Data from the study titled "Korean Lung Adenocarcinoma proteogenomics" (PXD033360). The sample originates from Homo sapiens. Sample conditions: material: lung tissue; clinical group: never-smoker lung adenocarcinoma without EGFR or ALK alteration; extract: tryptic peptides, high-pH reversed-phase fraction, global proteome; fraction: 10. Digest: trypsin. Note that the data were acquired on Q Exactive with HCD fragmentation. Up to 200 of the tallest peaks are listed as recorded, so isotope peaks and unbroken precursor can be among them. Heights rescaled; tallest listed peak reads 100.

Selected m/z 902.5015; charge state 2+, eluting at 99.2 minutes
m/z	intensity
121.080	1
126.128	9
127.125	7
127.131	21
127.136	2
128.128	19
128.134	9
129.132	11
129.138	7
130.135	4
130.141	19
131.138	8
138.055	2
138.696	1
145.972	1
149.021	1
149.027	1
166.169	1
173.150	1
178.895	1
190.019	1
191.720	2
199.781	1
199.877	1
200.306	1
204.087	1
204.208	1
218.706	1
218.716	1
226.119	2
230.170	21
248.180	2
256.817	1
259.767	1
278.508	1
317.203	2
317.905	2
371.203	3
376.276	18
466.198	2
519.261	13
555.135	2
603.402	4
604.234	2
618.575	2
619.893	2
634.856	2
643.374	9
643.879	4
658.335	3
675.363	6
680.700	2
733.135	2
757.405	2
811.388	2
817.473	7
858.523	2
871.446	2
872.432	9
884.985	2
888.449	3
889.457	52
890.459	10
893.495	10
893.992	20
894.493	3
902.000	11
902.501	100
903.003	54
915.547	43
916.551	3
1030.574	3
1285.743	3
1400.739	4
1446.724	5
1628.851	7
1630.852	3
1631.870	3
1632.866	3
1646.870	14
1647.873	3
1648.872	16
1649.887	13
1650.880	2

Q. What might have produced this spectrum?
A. [+229.1629]-SSDRVDGPASNLK[+229.1629]
Confidence: confident

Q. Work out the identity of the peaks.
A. y1 (376.276), y3 (603.402), y6 (858.523), y7 (915.547), y8 (1030.574), y10 (1285.743), y10(2+) (643.374), b1 (317.203), b3 (519.261), b4 (675.363), b6 (889.457), y10-NH3(2+) (634.856), b5-NH3 (757.405), b6-H2O (871.446), b6-NH3 (872.432), p-H2O(2+) (893.495), p-NH3(2+) (893.992), p(2+) (902.501), int. GPA (226.119), int. DRV (371.203), tag ion (230.170), reporter ion (126.128), reporter ion (127.125), reporter ion (127.131), reporter ion (127.136), reporter ion (128.128), reporter ion (128.134), reporter ion (129.132), reporter ion (129.138), reporter ion (130.135), reporter ion (130.141), reporter ion (131.138), y10(2+) iso1 (643.879), b6 iso1 (890.459), p-NH3(2+) iso1 (894.493), p(2+) iso1 (903.003), y7 iso1 (916.551)

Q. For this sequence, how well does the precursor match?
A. The expected m/z is 902.5019, making the error -0.4 ppm.